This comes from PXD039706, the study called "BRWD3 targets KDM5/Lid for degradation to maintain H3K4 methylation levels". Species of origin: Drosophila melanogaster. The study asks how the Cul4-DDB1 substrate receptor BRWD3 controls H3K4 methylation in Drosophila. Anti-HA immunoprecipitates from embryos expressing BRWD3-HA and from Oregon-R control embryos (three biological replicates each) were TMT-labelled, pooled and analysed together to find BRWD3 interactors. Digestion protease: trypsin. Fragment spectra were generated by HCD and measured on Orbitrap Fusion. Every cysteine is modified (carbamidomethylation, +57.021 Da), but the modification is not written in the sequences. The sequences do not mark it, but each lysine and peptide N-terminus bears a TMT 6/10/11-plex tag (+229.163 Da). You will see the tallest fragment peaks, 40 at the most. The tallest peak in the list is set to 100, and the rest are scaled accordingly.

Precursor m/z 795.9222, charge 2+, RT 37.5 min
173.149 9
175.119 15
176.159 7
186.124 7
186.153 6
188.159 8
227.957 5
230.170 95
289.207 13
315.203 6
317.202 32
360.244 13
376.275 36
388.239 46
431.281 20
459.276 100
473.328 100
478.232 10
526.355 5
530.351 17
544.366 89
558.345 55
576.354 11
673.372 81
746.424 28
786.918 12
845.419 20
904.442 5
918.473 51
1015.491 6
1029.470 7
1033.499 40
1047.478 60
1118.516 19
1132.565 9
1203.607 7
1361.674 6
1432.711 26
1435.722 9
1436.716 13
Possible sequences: {"SAAVN[Deamidated]GDSDAPK": "high, 99%"}
Calculated monoisotopic mass: 1589.8303 Da
Precursor mass error: -0.3 ppm
Intensity explained: 87%
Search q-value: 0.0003
Protein match: non-specific serine/threonine protein kinase (sti, M9PI41)
Neutral mass: 1589.830 Da
Residues the ladder does not order: G6-D7, S8-D9
Marked peaks: 376.275 is y1 +K, 473.328 is y2 +P, 544.366 is y3 +A, 746.424 is y5 +SD, 918.473 is y7 +GD, 1033.499 is y8 +N[Deamidated], 1132.565 is y9 +V, 1203.607 is y10 +A, 317.202 is b1 +S, 388.239 is b2 +A, 459.276 is b3 +A, 558.345 is b4 +V, 673.372 is b5 +N[Deamidated], 845.419 is b7 +GD, 1047.478 is b9 +SD, 1118.516 is b10 +A, 526.355 is y3-H2O, 1015.491 is y8-H2O, 1029.470 is b9-H2O, 289.207 is a1, 360.244 is a2, 431.281 is a3, 530.351 is a4, 786.918 is precursor-H2O++, 230.170 is cleaved tag